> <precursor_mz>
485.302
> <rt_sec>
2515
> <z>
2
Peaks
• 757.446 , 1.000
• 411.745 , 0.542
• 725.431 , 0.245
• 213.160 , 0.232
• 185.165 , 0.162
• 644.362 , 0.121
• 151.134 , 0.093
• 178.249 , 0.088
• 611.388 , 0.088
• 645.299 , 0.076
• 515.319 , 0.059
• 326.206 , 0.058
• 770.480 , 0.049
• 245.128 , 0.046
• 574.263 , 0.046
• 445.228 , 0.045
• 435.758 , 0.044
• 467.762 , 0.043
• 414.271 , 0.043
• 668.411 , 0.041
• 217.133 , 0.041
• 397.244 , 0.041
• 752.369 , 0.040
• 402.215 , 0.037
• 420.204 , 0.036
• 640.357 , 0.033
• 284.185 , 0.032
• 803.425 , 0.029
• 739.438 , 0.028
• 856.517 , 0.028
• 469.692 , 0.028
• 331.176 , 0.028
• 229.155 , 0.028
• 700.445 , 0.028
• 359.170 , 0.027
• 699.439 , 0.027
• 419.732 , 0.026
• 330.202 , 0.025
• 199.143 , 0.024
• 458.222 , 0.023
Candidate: IVIETGPLK (0.99)
Modified residues: none
Formula: C45H80N10O13
Theoretical neutral mass: 968.5906 Da
Precursor neutral mass: 968.589 Da
Order taken from the database: G6-K9
Fragment assignments: y4 414.271; y5 515.319; y6 644.362; y7 757.446; y8 856.517; b2 213.160; y4-17 397.244; y7-18 739.438; a2 185.165

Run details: Source species: Homo sapiens. Immunopeptidome study searching for HLA class I ligands derived from upstream open reading frames (uORFs) in malignant and benign tissues to find tumor-associated antigens. This deposit holds only benign CD34-enriched hematopoietic progenitor cells from five donors, each measured in 3 to 5 technical replicate injections. Experimental condition: material: CD34-enriched hematopoietic progenitor cells from mobilized blood; clinical group: benign (no hematological malignancy); extract: HLA class I peptides (W6/32 immunoaffinity); method: nano-LC-MS/MS, Orbitrap Fusion Lumos, CID, positive. Note that the peptides were measured with no protease digestion. Precursor fragmentation: CID.